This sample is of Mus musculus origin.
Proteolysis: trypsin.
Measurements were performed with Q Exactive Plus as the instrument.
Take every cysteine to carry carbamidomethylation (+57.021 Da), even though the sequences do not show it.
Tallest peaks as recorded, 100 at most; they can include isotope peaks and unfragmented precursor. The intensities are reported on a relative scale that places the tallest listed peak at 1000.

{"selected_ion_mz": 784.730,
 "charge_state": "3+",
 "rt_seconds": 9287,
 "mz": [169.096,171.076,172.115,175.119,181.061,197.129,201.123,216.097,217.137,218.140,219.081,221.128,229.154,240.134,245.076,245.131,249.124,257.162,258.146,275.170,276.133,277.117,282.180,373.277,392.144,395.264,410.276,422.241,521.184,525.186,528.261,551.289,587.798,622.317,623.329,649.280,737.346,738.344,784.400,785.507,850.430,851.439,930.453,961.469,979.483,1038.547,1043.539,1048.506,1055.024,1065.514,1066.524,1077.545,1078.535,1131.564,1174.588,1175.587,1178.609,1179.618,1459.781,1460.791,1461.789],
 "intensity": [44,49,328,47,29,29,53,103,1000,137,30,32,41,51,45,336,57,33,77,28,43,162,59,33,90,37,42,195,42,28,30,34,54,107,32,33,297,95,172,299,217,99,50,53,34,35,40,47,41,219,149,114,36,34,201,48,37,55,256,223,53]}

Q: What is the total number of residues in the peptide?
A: The peptide has 20 residues.

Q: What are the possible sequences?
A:
* MIFEDEKPALLSQIDAEFQK (prob. 99%)

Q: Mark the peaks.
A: 217.137 a2; 245.131 b2; 737.346 y6; 1459.781 y13; 1460.791 y13 13C; 1065.514 y9; 850.430 y7; 1174.588 b10; 422.241 y3; 277.117 int(FE); 1066.524 y9 13C; 218.140 a2 13C; 622.317 y5; 216.097 int(SQ); 851.439 y7 13C; 738.344 y6 13C; 392.144 int(FED); 258.146 y2-NH3; 282.180 int(PAL); 249.124 int(FE-CO); 587.798 b10++; 201.123 int(LS); 961.469 y8-NH3; 1461.789 y13 13C2; 1175.587 b10 13C; 1048.506 y9-NH3; 245.076 int(ED); 169.096 int(PA); 276.133 int(FQ); 410.276 int(KPAL); 1178.609 y10; 395.264 int(PALL); 551.289 y4; 257.162 y2-H2O; 275.170 y2

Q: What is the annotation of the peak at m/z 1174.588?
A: The ion observed at m/z 1174.588 is b10. It represents the first 10 residues (MIFEDEKPAL), charge 1+.

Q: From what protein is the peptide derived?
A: Cytoskeleton-associated protein 5 (Ckap5, A2AGT5), residues 792 to 811.

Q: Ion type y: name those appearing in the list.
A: y2, y3, y4, y5, y6, y7, y9, y10 and y13.

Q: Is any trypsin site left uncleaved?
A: Missed sites: 0.